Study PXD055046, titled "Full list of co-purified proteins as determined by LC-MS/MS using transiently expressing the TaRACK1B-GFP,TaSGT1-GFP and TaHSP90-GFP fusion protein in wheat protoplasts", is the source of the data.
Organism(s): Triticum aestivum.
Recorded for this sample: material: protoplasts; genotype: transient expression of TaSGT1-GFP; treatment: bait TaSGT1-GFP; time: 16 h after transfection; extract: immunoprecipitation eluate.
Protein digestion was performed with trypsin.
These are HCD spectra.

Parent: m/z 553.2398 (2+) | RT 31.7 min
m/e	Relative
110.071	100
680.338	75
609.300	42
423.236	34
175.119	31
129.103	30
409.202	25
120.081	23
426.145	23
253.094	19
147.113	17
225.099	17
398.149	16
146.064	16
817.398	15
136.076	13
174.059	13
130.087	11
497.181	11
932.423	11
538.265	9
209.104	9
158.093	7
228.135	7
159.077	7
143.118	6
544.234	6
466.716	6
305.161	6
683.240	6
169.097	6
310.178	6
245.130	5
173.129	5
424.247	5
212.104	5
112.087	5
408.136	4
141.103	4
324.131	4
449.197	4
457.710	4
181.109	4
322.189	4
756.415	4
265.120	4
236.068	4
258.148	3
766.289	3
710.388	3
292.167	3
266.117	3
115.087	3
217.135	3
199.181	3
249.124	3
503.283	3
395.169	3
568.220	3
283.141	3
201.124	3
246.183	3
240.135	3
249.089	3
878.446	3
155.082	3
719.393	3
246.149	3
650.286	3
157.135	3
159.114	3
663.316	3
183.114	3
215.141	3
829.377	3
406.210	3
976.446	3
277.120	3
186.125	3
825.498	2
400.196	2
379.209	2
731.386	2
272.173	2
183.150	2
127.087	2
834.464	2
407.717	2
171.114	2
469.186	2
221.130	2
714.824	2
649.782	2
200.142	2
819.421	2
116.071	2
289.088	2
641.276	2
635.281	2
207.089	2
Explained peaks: 175.119 = y(1); 322.189 = y(2); 423.236 = y(3); 538.265 = y(4); 609.300 = y(5); 680.338 = y(6); 817.398 = y(7); 409.202 = y(7)²⁺; 932.423 = y(8); 466.716 = y(8)²⁺; 174.059 = b(1); 289.088 = b(2); 426.145 = b(3); 497.181 = b(4); 568.220 = b(5); 683.240 = b(6); 158.093 = y(1)-NH3; 305.161 = y(2)-NH3; 406.210 = y(3)-NH3; 663.316 = y(6)-NH3; 400.196 = y(7)-H2O²⁺; 457.710 = y(8)-H2O²⁺; 408.136 = b(3)-H2O; 766.289 = b(7)-H2O; 146.064 = a(1); 398.149 = a(3); 469.186 = a(4); 544.234 = precursor-H2O²⁺; 181.109 = internal HA-CO; 209.104 = internal HA; 221.130 = internal TF-CO; 225.099 = internal DH-CO; 249.124 = internal TF; 253.094 = internal DH; 324.131 = internal DHA; 395.169 = internal DHAA; 110.071 = imm H; 112.087 = imm R-NH3; 120.081 = imm F
Best match: [+42.0106]-MDHAADTFR
Match confidence: 99%
Modified residues: acetylation on the N-terminus
Elemental formula: C46H68N14O16S
Monoisotopic mass: 1104.4658 Da
Precursor mass error: -0.7 ppm
Explained intensity: 69%